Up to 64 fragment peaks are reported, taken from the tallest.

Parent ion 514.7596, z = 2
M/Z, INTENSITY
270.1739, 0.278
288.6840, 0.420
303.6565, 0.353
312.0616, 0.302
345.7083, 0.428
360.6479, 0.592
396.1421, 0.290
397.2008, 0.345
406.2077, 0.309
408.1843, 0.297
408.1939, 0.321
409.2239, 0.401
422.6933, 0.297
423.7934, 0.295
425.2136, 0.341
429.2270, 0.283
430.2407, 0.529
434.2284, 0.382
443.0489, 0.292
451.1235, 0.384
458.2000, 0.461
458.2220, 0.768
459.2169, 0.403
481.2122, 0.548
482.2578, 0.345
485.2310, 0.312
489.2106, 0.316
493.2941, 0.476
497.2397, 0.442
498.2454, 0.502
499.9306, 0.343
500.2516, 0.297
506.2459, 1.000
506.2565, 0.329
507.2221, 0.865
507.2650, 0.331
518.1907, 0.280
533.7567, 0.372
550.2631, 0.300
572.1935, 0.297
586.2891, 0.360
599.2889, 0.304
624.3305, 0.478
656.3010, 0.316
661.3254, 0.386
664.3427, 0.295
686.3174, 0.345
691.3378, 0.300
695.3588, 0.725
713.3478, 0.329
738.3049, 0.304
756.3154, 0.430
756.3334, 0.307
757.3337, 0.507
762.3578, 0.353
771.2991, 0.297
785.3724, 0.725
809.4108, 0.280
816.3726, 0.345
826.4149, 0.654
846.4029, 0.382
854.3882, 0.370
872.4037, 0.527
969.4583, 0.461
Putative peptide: RSVSSSSYR [firm]
Elemental formula: C41H69N15O16 | Monoisotopic mass: 1027.5047 Da | Mass error: -0.0 ppm | Share of listed intensity explained: 21% | Backbone bonds with an ion: 7 of 8 | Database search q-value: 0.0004 | Protein: Vimentin (VIM, P08670) | Residues: 4-12 | Order taken from the database: none
What each peak is: 506.2459 = precursor-17^2+ | 785.3724 = y7 | 430.2407 = b4 | 872.4037 = y8 | 854.3882 = b8 | 586.2891 = b6-18 | 686.3174 = y6 | 425.2136 = y3 | 599.2889 = y5 | 691.3378 = b7 | 408.1843 = y3-17 | 500.2516 = b5-17

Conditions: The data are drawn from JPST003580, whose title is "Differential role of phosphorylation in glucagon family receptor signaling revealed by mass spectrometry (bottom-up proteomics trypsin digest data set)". This one is from Homo sapiens. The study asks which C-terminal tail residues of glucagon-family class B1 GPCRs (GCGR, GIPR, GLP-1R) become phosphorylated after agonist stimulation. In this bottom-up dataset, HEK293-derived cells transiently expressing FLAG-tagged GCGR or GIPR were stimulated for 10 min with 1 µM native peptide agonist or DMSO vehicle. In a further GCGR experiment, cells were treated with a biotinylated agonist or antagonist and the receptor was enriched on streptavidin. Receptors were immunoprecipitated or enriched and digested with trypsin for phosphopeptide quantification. Recorded for this sample: strain: FreeStyle 293-F; material: cells; treatment: glucagon (1-29); dose: 1 µM; time: 10 min. The proteins were cleaved with trypsin.